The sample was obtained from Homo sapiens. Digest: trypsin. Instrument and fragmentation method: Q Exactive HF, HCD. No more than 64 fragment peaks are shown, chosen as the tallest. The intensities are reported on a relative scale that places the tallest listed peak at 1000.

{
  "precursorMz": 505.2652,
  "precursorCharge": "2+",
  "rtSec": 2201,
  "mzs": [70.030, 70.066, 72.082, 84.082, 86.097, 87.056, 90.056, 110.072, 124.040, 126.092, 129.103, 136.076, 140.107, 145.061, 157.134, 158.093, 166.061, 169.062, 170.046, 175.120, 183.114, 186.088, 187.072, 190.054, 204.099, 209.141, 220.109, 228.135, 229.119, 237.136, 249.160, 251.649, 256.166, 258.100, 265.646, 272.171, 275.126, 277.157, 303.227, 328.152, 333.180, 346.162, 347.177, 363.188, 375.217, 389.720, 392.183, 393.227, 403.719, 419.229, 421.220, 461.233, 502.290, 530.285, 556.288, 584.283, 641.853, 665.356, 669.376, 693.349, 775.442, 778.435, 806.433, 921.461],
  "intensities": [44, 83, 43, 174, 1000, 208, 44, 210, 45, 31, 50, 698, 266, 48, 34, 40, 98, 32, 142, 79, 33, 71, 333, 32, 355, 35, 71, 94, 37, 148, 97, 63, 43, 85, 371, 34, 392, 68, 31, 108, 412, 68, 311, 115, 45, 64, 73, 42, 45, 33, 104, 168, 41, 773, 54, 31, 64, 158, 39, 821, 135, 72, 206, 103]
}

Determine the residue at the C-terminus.
It is alanine (A).

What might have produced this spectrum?
HHAK(+56.03)YLNA 0.90

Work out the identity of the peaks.
90.056 is y1 | 204.099 is y2 | 275.126 is b2 | 346.162 is b3 | 530.285 is b4 | 265.646 is b4²⁺ | 693.349 is b5 | 347.177 is b5²⁺ | 806.433 is b6 | 403.719 is b6²⁺ | 186.088 is y2-H2O | 187.072 is y2-NH3 | 328.152 is b3-H2O | 502.290 is a4 | 665.356 is a5 | 778.435 is a6 | 228.135 is internal LN | 249.160 is internal YL-CO | 256.166 is internal AK(+56.03) | 277.157 is internal YL | 393.227 is internal HAK(+56.03) | 419.229 is internal AK(+56.03)Y | 556.288 is internal HAK(+56.03)Y | 86.097 is imm L/I | 87.056 is imm N | 110.072 is imm H | 136.076 is imm Y

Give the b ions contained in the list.
b2, b3, b4, b5 and b6.

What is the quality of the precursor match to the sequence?
Taking 505.2643 as the calculated m/z, the error equals +1.7 ppm.

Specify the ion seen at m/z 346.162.
The peak at m/z 346.162 comes from b3, that is, the first 3 residues (HHA), charge 1+.

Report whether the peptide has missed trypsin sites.
No site was missed.